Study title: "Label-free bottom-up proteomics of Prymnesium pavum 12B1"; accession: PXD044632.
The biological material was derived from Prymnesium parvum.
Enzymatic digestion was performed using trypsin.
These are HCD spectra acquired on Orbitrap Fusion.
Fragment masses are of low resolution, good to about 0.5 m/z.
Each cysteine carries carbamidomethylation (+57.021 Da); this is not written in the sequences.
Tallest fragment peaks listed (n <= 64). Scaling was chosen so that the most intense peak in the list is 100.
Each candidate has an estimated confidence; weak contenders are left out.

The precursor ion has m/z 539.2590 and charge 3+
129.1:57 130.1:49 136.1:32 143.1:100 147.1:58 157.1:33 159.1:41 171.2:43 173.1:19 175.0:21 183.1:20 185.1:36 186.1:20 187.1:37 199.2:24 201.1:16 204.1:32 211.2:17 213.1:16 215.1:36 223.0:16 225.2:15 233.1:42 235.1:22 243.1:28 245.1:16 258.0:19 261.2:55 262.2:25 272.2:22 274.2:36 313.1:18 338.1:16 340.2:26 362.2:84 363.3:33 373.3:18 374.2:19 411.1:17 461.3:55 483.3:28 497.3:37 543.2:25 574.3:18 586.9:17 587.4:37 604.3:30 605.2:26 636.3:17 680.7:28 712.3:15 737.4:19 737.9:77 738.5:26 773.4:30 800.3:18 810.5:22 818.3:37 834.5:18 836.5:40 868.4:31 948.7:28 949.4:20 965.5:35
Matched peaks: y1 +K 147.1, y2 +G 204.1, y3 +G 261.2, y4 +T 362.2, y5 +V 461.3, y6 +L 574.3, y10 948.7, y11^2 +H 543.2, y12^2 +S 586.9, y14^2 +DW 737.4, y15^2 +A 773.4, b2 +AA 143.1, b3 +D 258.0, y1-H2O 129.1, y3-H2O 243.1, imm(W) 159.1
Candidate peptides:
* AADWSHDSATLVTGGK: 99%
PTMs: none
Elemental formula: C69H106N20O25
Precursor mass error: -5.3 ppm
Explained intensity: 34%
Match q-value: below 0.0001
From protein: Serine-threonine kinase receptor-associated protein (AB1Y20_019394, A0AB34JUW2)
Protein positions: 104-119
Order taken from the database: D7-T10